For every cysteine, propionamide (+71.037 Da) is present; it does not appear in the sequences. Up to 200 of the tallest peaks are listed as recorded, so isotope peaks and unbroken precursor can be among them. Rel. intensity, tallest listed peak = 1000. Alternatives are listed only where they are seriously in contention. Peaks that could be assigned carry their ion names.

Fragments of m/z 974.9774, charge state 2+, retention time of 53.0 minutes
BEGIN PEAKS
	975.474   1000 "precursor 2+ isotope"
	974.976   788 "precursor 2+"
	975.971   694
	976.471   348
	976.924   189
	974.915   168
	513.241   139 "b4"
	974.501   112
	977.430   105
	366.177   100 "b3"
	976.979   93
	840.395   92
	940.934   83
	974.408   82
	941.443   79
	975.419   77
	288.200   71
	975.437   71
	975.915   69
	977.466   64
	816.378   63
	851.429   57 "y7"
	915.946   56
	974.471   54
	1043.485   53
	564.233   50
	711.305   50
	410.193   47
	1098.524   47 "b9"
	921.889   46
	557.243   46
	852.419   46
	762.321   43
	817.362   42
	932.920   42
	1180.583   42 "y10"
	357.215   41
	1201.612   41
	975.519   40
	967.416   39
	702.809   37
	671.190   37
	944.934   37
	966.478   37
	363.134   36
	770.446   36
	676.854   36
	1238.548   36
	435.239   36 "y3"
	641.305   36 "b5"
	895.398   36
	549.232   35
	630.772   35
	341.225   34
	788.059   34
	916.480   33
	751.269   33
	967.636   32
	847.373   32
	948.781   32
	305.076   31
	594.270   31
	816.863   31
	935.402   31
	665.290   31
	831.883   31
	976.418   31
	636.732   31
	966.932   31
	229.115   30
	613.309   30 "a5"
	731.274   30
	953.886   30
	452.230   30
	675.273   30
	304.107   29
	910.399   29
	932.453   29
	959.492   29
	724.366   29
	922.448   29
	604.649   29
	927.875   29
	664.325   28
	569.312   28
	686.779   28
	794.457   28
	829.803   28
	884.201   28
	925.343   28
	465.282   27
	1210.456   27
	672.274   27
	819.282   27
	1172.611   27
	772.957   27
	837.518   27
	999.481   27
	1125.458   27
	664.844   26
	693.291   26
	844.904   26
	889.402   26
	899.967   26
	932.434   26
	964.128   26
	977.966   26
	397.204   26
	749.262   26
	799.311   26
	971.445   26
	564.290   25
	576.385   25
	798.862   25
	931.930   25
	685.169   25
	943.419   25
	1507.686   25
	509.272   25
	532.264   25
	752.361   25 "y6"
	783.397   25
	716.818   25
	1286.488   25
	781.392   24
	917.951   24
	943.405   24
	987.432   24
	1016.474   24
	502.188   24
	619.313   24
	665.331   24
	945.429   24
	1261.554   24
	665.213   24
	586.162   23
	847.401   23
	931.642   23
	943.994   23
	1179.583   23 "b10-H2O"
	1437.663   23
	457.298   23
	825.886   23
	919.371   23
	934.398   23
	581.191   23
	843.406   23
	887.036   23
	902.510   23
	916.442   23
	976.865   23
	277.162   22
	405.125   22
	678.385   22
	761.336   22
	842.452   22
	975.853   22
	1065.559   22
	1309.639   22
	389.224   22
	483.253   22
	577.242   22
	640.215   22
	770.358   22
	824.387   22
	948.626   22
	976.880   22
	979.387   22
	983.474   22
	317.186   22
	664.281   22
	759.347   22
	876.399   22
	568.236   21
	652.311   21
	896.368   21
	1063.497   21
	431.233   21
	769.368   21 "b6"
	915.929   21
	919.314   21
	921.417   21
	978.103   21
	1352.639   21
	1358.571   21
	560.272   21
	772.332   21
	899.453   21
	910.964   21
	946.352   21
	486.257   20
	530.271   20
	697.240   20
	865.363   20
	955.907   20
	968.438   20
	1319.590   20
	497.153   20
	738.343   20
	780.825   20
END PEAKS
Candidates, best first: {"DHLFQQETVVTSEPYR": "90%"}
Modified residues: none | Formula: C86H129N23O29 | Calculated monoisotopic mass: 1947.9327 Da | Precursor error: +3.9 ppm | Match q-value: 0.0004 | Organism: Homo sapiens | Observed mass: 1947.940 Da | Residues whose order the peaks leave open: D1-L3, E7-V9, T11-E13, P14-R16

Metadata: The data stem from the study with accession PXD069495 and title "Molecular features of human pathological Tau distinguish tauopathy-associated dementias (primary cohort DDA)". The sample analysed here came from Homo sapiens. Recorded for this sample: material: cerebral cortex; clinical group: chronic traumatic encephalopathy; extract: sarkosyl-insoluble fraction. The proteins were cleaved with trypsin. The measurements were made on timsTOF Pro.